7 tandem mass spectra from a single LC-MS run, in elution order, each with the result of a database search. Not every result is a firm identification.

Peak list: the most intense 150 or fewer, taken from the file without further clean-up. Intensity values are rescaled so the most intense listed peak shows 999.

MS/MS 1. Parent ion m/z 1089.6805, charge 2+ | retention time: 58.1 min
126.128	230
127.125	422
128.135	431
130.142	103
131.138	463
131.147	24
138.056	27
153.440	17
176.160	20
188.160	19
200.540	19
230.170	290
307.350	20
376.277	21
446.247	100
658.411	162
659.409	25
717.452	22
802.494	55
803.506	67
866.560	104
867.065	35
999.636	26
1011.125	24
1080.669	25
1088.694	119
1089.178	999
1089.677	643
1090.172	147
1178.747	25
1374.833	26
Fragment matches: tag reporter (126.128), tag reporter (127.125), tag reporter (128.135), tag reporter (130.142), tag reporter (131.138), tag reporter (131.147), intact tag (230.170), y1 (376.277), b2 (446.247), y4 (658.411), y4 iso1 (659.409), int(K[+229.1629]PVY) (717.452), b3 (803.506), y9^2 (866.560), y9^2 iso1 (867.065), b5 (999.636), p-NH3^2 (1080.669), p^2 (1089.178), p^2 iso1 (1089.677), p^2 iso2 (1090.172)
Candidates:
1. [+229.1629]-TDK[+229.1629]PVYK[+229.1629]PGQK[+229.1629] with an M+1 precursor	0.99
PTMs: a TMT 6/10/11-plex tag on the N-terminus, a TMT 6/10/11-plex tag on K3, a TMT 6/10/11-plex tag on K7 and a TMT 6/10/11-plex tag on K11; Chemical formula: C89[13C]16H173N19[15N]4O25; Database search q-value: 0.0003

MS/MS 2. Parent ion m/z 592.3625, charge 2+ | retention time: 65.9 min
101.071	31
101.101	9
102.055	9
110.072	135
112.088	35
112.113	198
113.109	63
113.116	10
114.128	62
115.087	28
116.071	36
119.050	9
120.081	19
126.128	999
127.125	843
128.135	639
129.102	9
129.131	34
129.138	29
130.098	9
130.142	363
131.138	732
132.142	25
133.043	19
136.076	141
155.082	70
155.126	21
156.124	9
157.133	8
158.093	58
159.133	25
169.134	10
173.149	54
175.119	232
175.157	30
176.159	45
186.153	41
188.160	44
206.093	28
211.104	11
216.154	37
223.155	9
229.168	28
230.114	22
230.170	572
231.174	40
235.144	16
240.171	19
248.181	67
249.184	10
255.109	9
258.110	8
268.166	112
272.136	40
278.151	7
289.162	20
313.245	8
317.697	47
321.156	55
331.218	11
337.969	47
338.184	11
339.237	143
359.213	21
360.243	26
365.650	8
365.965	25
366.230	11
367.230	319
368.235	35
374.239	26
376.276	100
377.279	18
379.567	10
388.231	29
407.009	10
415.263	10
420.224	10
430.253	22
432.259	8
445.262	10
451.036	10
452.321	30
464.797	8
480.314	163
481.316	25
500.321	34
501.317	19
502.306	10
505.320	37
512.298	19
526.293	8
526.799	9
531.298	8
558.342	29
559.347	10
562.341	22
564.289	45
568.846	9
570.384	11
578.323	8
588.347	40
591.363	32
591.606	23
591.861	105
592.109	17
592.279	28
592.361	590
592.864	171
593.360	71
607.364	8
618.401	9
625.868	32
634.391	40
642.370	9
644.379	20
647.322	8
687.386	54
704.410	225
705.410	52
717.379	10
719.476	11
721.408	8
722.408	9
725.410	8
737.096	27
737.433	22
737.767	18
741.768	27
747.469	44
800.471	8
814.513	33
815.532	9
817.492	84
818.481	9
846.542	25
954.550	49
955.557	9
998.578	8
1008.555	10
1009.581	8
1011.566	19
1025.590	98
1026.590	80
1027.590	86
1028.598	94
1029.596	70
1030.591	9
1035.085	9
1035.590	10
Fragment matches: Imm-H (110.072), Imm-R-NH3 (112.088), tag reporter (126.128), tag reporter (127.125), tag reporter (128.135), tag reporter (129.131), tag reporter (129.138), tag reporter (130.142), tag reporter (131.138), tag reporter iso1 (132.142), Imm-Y (136.076), y1-NH3 (158.093), y1 (175.119), intact tag (230.170), intact tag iso1 (231.174), int(IPG) (268.166), b4^2 (317.697), y2-NH3 (321.156), y2 (338.184), a1 (339.237), b1 (367.230), b1 iso1 (368.235), b5^2 (374.239), y3-NH3 (420.224), a2 (452.321), b2 (480.314), b2 iso1 (481.316), p^2 (592.361), p^2 iso1 (592.864), b4 (634.391), y6-NH3 (687.386), y6 (704.410), y6 iso1 (705.410), a5 (719.476), b5 (747.469), y7-NH3 (800.471), y7 (817.492), b6 (846.542)
Candidates:
1. [+229.1629]-HIPGLVYR	0.98
PTMs: a TMT 6/10/11-plex tag on the N-terminus; Chemical formula: C53[13C]4H91N14[15N]O12; Error: +2.4 ppm; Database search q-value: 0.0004

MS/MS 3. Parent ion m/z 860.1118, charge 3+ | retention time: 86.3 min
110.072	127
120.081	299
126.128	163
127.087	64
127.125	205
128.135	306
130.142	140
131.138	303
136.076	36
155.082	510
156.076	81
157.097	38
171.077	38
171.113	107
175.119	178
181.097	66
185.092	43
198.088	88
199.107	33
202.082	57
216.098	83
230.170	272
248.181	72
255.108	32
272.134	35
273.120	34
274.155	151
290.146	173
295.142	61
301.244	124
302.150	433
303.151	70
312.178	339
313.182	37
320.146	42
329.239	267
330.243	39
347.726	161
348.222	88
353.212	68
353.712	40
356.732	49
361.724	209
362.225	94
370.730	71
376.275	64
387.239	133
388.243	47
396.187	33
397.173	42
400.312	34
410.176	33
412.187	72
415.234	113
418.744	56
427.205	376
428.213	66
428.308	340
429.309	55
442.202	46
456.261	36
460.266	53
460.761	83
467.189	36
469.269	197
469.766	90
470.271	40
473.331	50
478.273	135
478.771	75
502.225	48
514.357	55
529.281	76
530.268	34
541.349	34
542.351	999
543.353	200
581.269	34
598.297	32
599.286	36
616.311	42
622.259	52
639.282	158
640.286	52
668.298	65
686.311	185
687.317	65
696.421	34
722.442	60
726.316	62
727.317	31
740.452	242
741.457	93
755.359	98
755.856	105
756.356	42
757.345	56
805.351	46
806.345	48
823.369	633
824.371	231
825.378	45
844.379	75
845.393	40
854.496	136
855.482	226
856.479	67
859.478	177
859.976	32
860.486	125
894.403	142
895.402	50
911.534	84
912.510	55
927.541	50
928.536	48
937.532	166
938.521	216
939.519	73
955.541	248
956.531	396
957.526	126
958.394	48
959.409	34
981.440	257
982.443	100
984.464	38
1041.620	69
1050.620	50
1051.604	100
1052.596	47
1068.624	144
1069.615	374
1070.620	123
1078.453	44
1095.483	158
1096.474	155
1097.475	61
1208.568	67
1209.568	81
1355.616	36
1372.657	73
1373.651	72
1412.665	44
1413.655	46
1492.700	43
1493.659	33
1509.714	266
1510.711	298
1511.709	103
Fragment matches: Imm-H (110.072), Imm-F (120.081), tag reporter (126.128), int(PG-CO) (127.087), tag reporter (127.125), tag reporter (128.135), tag reporter (130.142), tag reporter (131.138), int(PG) (155.082), y1 (156.076), int(PS-CO) (157.097), int(PT-CO) (171.113), int(PT-H2O) (181.097), int(PS) (185.092), int(TN-H2O) (198.088), int(PT) (199.107), int(NS) (202.082), int(TN) (216.098), intact tag (230.170), int(NSA-H2O) (255.108), int(DR) (272.134), int(NSA) (273.120), a1 (301.244), int(PGF) (302.150), int(PGF) iso1 (303.151), y2 (312.178), y2 iso1 (313.182), y5^2 (320.146), b1 (329.239), b1 iso1 (330.243), int(PSPD) (397.173), a2 (400.312), y3-NH3 (410.176), y7^2 (412.187), int(IPGF) (415.234), y3 (427.205), y3 iso1 (428.213), b2 (428.308), b2 iso1 (429.309), a3 (514.357), int(PGFLN) (529.281), b3 (542.351), b3 iso1 (543.353), int(PGFLNS) (616.311), y5-NH3 (622.259), y5 (639.282), y5 iso1 (640.286), int(PSPDDR) (668.298), b5-H2O (722.442), y6 (726.316), y6 iso1 (727.317), b5 (740.452), b5 iso1 (741.457), y14^2 (755.359), y14^2 iso1 (755.856), y14^2 iso2 (756.356), y7-H2O (805.351), y7-NH3 (806.345), y7 (823.369), y7 iso1 (824.371), y7 iso2 (825.378), b6 (854.496), y8 (894.403), y8 iso1 (895.402), a7 (927.541), b7-H2O (937.532), b7-NH3 (938.521), b7-NH3 iso1 (939.519), b7 (955.541), y9 (981.440), y9 iso1 (982.443), b8-H2O (1050.620), b8-NH3 (1051.604), b8 (1068.624), y10-NH3 (1078.453), y10 (1095.483), y11 (1208.568), y11 iso1 (1209.568), y13 (1412.665), y14 (1509.714), y14 iso1 (1510.711), y14 iso2 (1511.709)
Candidates:
1. [+229.1629]-VVNPTNTIPGFLNSAPSPDDRH with an M+1 precursor	0.90
PTMs: a TMT 6/10/11-plex tag on the N-terminus; Chemical formula: C110[13C]4H178N31[15N]O36

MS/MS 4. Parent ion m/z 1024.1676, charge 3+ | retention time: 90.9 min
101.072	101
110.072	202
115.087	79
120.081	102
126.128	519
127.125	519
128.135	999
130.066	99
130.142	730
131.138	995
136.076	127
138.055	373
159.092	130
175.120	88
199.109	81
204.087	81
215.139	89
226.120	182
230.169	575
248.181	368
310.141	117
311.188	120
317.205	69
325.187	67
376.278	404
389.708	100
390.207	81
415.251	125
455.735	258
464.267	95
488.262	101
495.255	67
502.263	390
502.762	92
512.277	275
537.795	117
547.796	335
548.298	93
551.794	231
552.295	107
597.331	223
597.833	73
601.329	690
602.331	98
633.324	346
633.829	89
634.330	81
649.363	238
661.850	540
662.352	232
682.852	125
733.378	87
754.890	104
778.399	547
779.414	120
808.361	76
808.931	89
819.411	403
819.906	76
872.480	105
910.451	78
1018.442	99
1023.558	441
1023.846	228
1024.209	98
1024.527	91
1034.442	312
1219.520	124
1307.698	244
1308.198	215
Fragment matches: Imm-Q (101.072), Imm-H (110.072), Imm-F (120.081), tag reporter (126.128), tag reporter (127.125), tag reporter (128.135), tag reporter (130.142), tag reporter (131.138), Imm-Y (136.076), Imm-W (159.092), y1 (175.120), int(IT) (215.139), int(QP) (226.120), intact tag (230.169), int(PPD) (310.141), b1 (317.205), b6^2 (455.735), b2 (464.267), b7^2 (512.277), b8^2 (547.796), b8^2 iso1 (548.298), b9^2 (597.331), b9^2 iso1 (597.833), b3 (601.329), b3 iso1 (602.331), b10^2 (661.850), b10^2 iso1 (662.352), b11^2 (754.890), y6 (808.361), b12^2 (819.411), b12^2 iso1 (819.906), b6 (910.451), y8 (1034.442), y10 (1219.520)
Candidates:
1. [+229.1629]-SFHPPDIAVEWEITGQPEP[+15.9949]ENNYR	0.60
2. [+229.1629]-SFHPPDIAVEWEITGQP[+15.9949]EPENNYR	0.10

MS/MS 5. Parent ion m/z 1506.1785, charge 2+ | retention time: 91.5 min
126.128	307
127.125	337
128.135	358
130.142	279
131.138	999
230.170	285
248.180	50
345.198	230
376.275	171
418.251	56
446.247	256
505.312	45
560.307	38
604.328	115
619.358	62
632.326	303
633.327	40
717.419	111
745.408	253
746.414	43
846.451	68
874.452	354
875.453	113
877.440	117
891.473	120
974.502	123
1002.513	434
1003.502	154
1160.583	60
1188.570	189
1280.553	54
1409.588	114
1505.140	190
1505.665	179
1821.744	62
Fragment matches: tag reporter (126.128), tag reporter (127.125), tag reporter (128.135), tag reporter (130.142), tag reporter (131.138), intact tag (230.170), b1 (345.198), y1 (376.275), a2 (418.251), b2 (446.247), y2 (505.312), a3 (604.328), y3 (619.358), b3 (632.326), b3 iso1 (633.327), b4 (745.408), b4 iso1 (746.414), a5 (846.451), b5 (874.452), b5 iso1 (875.453), y5 (877.440), b6 (1002.513), a7 (1160.583), b7 (1188.570), y8 (1280.553), y9 (1409.588), y13 (1821.744)
Candidates:
1. [+229.1629]-DTWLEQWPEADEC[+57.0215]QDEENEK[+229.1629] with an M+2 precursor	0.99
PTMs: a TMT 6/10/11-plex tag on the N-terminus, carbamidomethylation on C13 and a TMT 6/10/11-plex tag on K20; Chemical formula: C123[13C]8H191N29[15N]2O48S; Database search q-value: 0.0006

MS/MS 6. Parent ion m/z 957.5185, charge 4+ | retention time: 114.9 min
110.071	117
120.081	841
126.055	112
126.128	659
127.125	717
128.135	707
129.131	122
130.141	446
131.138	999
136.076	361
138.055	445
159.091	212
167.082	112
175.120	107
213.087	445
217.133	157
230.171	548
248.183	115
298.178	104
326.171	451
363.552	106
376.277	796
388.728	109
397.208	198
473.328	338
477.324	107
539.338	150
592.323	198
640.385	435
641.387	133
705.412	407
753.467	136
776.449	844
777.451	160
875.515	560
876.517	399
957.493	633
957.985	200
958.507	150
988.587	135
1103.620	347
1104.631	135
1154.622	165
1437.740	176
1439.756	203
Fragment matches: Imm-F (120.081), tag reporter (126.128), tag reporter (127.125), tag reporter (128.135), tag reporter (129.131), tag reporter (130.141), tag reporter (131.138), Imm-Y (136.076), int(PD) (213.087), intact tag (230.171), int(PDL) (326.171), y1 (376.277), int(PDLA) (397.208), y2 (539.338), b4 (592.323), y3 (640.385), y3 iso1 (641.387), b5 (705.412), y4 (753.467), b6 (776.449), b6 iso1 (777.451), b7 (875.515), b7 iso1 (876.517), b8 (988.587), b9 (1103.620), b9 iso1 (1104.631), y8 (1154.622)
Candidates:
1. [+229.1629]-FGSALAVLDFNQDGVPDLAVGAPSVGSEQLTYK[+229.1629] with an M+3 precursor	0.85
PTMs: a TMT 6/10/11-plex tag on the N-terminus and a TMT 6/10/11-plex tag on K33; Chemical formula: C167[13C]8H273N39[15N]2O54; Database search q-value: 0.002

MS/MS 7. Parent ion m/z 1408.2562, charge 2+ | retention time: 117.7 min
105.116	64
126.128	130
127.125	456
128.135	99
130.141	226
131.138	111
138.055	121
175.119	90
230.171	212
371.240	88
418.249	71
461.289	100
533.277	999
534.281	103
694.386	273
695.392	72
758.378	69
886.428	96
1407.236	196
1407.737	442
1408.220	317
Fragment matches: tag reporter (126.128), tag reporter (127.125), tag reporter (128.135), tag reporter (130.141), tag reporter (131.138), y1 (175.119), intact tag (230.171), y3 (371.240), b2 (418.249), b3 (533.277), b3 iso1 (534.281), y6 (694.386), y6 iso1 (695.392), p^2 (1407.236), p^2 iso1 (1407.737)
Candidates:
1. [+229.1629]-TSDPAGQVVIAC[+57.0215]LVQGFFPPEPVR with an M+2 precursor	0.90
PTMs: a TMT 6/10/11-plex tag on the N-terminus and carbamidomethylation on C12; Chemical formula: C125[13C]4H202N31[15N]O36S; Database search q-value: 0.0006

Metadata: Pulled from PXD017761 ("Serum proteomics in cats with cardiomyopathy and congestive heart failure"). This one is from Felis catus. Conditions of this sample: material: serum. Peptides were produced with trypsin as the protease. The mass spectrometer used for acquisition was Q Exactive.